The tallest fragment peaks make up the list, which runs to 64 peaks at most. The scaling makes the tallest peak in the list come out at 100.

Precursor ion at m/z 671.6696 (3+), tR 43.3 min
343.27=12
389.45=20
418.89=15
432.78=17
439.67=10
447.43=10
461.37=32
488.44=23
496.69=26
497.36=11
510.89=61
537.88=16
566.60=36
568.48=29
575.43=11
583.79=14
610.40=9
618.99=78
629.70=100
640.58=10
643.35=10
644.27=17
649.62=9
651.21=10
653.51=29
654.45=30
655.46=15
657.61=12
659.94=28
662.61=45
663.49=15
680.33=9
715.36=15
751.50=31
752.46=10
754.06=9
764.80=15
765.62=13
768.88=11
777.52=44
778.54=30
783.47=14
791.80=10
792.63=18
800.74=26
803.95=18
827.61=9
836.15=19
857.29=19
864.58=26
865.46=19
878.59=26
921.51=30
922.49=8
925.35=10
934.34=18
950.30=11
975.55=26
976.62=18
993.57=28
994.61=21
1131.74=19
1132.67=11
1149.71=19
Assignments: y3 = 343.27 | y6 = 680.33 | y7 = 777.52 | y7^2+ = 389.45 | y8 = 878.59 | y9 = 993.57 | y9^2+ = 497.36 | y11 = 1149.71 | y11^2+ = 575.43 | b6 = 751.50 | b7 = 864.58 | b7^2+ = 432.78 | b8 = 921.51 | b8^2+ = 461.37 | b9^2+ = 510.89 | b10^2+ = 568.48 | b11^2+ = 618.99 | b14^2+ = 792.63 | b15^2+ = 836.15 | b17^2+ = 934.34 | y11-18^2+ = 566.60 | b6 iso1 = 752.46 | b8 iso1 = 922.49 | y9 iso1 = 994.61
Candidates:
1) RMGVC[+57.0215]FIGVDTPYSSPVK, 99%
Formula: C89H141N23O26S2 | Calculated monoisotopic mass: 2011.9860 Da | Matched intensity: 45% | Residues the ladder does not order: R1-F6, Y13-S14, P16-V17

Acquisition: Sample organism: Trypanosoma brucei brucei TREU927. Sample conditions: strain: TREU927; material: affinity-purified mitoribosomal small subunit assembly intermediate. Enzymatic digestion was performed using trypsin. Spectra were acquired on LTQ Orbitrap Elite. MS2 resolution: low (0.5 m/z tolerance).